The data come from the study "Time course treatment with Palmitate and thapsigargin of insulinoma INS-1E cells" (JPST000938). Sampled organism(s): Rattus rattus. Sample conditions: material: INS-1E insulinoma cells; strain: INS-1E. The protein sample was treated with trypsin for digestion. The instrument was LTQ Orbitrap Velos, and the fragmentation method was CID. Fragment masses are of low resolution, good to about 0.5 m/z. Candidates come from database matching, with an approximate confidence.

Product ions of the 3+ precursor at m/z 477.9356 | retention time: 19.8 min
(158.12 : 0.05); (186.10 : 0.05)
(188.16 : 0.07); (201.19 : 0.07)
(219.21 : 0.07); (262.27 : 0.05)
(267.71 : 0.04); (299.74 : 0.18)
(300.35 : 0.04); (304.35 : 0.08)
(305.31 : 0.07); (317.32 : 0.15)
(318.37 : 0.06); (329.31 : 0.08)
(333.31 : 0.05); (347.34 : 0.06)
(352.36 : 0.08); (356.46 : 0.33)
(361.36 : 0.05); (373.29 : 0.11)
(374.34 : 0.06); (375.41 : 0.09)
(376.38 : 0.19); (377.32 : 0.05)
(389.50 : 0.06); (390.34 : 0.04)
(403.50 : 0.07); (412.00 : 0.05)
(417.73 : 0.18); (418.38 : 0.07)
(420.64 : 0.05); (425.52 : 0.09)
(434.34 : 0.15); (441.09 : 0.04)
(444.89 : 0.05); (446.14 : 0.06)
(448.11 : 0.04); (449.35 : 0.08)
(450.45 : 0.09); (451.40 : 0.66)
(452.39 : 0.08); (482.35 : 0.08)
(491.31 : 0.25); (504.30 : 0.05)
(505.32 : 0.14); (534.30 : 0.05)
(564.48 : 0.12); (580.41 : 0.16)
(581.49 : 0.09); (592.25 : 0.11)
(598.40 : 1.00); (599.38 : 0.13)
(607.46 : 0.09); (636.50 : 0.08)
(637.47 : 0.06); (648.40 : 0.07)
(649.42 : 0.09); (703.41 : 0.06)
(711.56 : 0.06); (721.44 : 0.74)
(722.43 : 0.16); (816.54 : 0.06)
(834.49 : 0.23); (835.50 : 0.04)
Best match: (itraq8)-EASEIM(ox)K(itraq8) [near certain]
PTMs: an iTRAQ 8-plex tag on the N-terminus, oxidation on M6 and an iTRAQ 8-plex tag on K7 | Formula: C47[13C]14H106N14[15N]2O20S | Theoretical neutral mass: 1430.7900 Da | Precursor mass error: -3.5 ppm | Explained intensity: 56% | From protein: non-specific serine/threonine protein kinase (Mapkapk2, Q80ZF4) | Precursor neutral mass: 1430.785 Da | Order taken from the database: none
Fragment assignments:
m/z 451.40: y1
m/z 598.40: y2
m/z 299.74: y2^2+
m/z 711.56: y3
m/z 356.46: y3^2+
m/z 434.34: b1
m/z 505.32: b2
m/z 592.25: b3
m/z 721.44: b4
m/z 361.36: b4^2+
m/z 834.49: b5
m/z 417.73: b5^2+
m/z 580.41: y2-18
m/z 703.41: b4-18
m/z 452.39: y1 isotope
m/z 599.38: y2 isotope
m/z 722.43: b4 isotope
m/z 835.50: b5 isotope